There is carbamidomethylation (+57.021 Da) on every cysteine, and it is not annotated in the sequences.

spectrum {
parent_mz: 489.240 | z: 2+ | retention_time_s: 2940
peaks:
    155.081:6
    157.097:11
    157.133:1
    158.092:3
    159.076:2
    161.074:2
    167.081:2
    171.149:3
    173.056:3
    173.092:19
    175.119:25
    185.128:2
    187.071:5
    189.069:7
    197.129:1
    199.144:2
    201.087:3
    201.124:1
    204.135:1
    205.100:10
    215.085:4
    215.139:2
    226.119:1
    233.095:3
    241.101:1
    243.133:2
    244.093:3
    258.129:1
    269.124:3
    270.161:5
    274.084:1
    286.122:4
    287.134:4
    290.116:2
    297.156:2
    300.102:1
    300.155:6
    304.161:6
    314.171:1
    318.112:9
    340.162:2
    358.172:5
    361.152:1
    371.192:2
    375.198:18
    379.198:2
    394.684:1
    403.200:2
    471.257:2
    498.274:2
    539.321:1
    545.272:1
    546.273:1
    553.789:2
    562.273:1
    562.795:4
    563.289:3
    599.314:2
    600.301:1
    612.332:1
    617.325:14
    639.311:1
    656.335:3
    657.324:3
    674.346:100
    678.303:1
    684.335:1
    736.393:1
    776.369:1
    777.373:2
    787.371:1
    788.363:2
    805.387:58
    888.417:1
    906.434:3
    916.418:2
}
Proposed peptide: ATMGELAER
Assignment confidence: firm
Not ruled out: n/a
Modifications: none
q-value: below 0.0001
Protein match: uroporphyrinogen-III C-methyltransferase (cobA-2, Q5LPH5)
Taxon: Ruegeria pomeroyi
Annotated peaks:
b2-H2O: 155.08
internal-LA-CO: 157.13
y1-NH3: 158.09
internal-GE-CO: 159.08
internal-MG-CO: 161.07
b2: 173.09
y1: 175.12
internal-LA: 185.13
internal-GE: 187.07
internal-MG: 189.07
internal-AE: 201.09
internal-TM-CO: 205.10
internal-TM-H2O: 215.09
internal-EL-CO: 215.14
internal-TM: 233.10
internal-EL: 243.13
b3-H2O: 286.12
y2-NH3: 287.13
internal-TMG: 290.12
internal-MGE-H2O: 300.10
internal-GEL: 300.16
y2: 304.16
internal-ELA: 314.17
internal-MGE: 318.11
y3-NH3: 358.17
b4: 361.15
internal-GELA: 371.19
y3: 375.20
y7-NH3++: 394.68
y7++: 403.20
y4-NH3: 471.26
y5-H2O: 599.31
y5-NH3: 600.30
y5: 617.33
y6-H2O: 656.34
y6-NH3: 657.32
y6: 674.35
y7-H2O: 787.37
y7-NH3: 788.36
y7: 805.39
y8-H2O: 888.42
y8: 906.43

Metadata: Species listed for the study: Alteromonas macleodii and Ruegeria pomeroyi DSS-3. Recorded for this sample: strain: DSS-3; material: cells; medium: glucose + acetate. The digest was prepared with trypsin. These spectra were measured on Orbitrap Fusion.